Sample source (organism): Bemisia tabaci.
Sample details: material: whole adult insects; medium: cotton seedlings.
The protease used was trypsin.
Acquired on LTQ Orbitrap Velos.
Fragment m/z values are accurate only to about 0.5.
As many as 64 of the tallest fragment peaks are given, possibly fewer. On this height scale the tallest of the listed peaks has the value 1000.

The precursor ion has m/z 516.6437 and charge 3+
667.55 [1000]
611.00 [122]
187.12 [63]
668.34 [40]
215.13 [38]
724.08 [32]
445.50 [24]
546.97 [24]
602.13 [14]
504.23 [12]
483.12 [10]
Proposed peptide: TLIQFITQLSQKK (prob. 0.90)
Mods: none; Elemental formula: C71H122N18O20; Calculated monoisotopic mass: 1546.9083 Da; Bond coverage: 4 of 12; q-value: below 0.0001; Taxon: Bemisia tabaci; Stretches of unproven order: F5-K13
Ion assignments: 187.12 a2 | 215.13 b2 | 445.50 y11^3 | 546.97 y9^2 | 611.00 y10^2 | 667.55 y11^2 | 724.08 y12^2